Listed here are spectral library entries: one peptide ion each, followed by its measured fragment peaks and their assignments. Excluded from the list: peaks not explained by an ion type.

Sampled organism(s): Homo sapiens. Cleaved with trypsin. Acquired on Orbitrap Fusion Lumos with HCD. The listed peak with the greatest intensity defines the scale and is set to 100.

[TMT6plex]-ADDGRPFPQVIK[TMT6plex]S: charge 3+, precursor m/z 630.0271
peak 120.08 5 [immonium F] | peak 226.12 12 [internal PQ] | peak 230.17 36 [tag ion] | peak 273.21 4 [a1+] | peak 301.21 10 [b1+] | peak 325.19 8 [internal PQV] | peak 372.70 27 [b5++] | peak 412.71 16 [b6-NH3++] | peak 416.23 26 [b2+] | peak 450.79 16 [y6++]
peak 463.31 26 [y2+] | peak 494.76 8 [b7++] | peak 531.26 74 [b3+] | peak 576.39 28 [y3+] | peak 588.28 9 [b4+] | peak 607.31 8 [b9++] | peak 624.02 14 [p-H2O+++] | peak 656.85 10 [b10++] | peak 675.46 23 [y4+] | peak 679.41 100 [y10++]
peak 713.39 12 [b11++] | peak 727.36 45 [b5-NH3+] | peak 736.92 29 [y11++] | peak 744.39 5 [b5+] | peak 794.44 10 [y12++] | peak 795.53 6 [internal PQVIK[TMT6plex]] | peak 803.52 10 [y5+] | peak 900.57 43 [y6+] | peak 971.48 19 [b7-NH3+] | peak 1144.69 21 [y8+]
Chance of being right: 0.99

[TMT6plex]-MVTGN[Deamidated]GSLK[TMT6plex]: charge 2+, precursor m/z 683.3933
peak 230.17 100 [tag ion] | peak 333.22 15 [a1+] | peak 361.21 37 [b1+] | peak 376.28 32 [y1+] | peak 432.28 7 [a2+] | peak 460.28 24 [b2+] | peak 489.36 6 [y2+] | peak 561.33 12 [b3+] | peak 618.35 7 [b4+] | peak 633.41 65 [y4+]
peak 674.39 13 [p-H2O++] | peak 733.37 46 [b5+] | peak 748.44 18 [y5+] | peak 790.40 5 [b6+] | peak 805.46 16 [y6+] | peak 877.43 7 [b7+] | peak 906.51 24 [y7+] | peak 990.51 7 [b8+] | peak 1005.57 16 [y8+]
Chance of being right: 0.99

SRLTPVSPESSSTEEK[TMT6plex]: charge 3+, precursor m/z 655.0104
peak 230.17 34 [tag ion] | peak 296.12 19 [internal SPE-H2O] | peak 314.14 25 [internal SPE] | peak 376.28 62 [y1+] | peak 458.27 24 [b4+] | peak 487.31 9 [y2-H2O+] | peak 505.32 76 [y2+] | peak 616.35 12 [y3-H2O+] | peak 634.36 54 [y3+] | peak 713.43 26 [a7+]
peak 723.41 35 [b7-H2O+] | peak 735.41 40 [y4+] | peak 741.42 100 [b7+] | peak 822.44 30 [y5+] | peak 909.47 16 [y6+] | peak 939.52 14 [a9+] | peak 967.51 32 [b9+] | peak 996.50 21 [y7+] | peak 1036.53 11 [b10-H2O+] | peak 1054.54 9 [b10+]
Chance of being right: 0.99